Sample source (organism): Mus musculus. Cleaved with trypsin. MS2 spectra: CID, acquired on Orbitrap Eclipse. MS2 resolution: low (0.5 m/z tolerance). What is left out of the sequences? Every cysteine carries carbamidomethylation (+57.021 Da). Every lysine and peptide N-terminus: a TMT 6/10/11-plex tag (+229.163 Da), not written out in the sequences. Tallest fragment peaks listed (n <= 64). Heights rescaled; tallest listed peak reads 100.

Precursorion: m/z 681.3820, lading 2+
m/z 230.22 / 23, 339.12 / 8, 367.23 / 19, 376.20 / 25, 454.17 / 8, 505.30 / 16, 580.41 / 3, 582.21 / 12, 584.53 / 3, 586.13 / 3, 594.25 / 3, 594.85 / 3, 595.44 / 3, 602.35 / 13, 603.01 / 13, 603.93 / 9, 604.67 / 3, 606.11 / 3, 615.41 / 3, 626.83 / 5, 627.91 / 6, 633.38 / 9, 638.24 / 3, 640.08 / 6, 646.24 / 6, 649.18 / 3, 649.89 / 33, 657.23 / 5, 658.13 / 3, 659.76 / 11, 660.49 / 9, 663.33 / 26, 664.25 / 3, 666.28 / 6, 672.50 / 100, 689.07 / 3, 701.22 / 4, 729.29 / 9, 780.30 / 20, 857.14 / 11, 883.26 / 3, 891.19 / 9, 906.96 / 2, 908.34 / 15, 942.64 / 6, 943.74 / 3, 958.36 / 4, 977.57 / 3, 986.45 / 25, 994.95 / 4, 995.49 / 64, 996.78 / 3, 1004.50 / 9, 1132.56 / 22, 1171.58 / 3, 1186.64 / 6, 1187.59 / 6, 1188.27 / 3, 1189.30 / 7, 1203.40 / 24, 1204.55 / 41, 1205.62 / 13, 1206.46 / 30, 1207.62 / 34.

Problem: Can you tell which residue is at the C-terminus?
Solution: K (lysine).

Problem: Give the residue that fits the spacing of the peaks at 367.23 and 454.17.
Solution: The gap equals 86.94 and corresponds to serine (S), which has a residue mass of 87.03.

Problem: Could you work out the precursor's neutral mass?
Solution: It is 1360.749 Da, since (m/z − 1.00728) × 2 gives that value.

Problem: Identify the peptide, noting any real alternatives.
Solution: {"HSQFQEK": "almost certain, 99%"}

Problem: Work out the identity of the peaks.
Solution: p-H2O²⁺ at 672.50, y6 at 995.49, y1 at 376.20, b6 at 986.45, y4 at 780.30, b1 at 367.23, y2 at 505.30, y5 at 908.34, b3 at 582.21, b5 at 857.14, b4 at 729.29, y3 at 633.38, b2 at 454.17, a1 at 339.12, y3-H2O at 615.41, y6-H2O at 977.57

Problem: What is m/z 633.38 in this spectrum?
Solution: At m/z 633.38: y3, corresponding to the last 3 residues (QEK), charge 1+.

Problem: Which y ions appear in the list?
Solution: y1, y2, y3, y4, y5 and y6.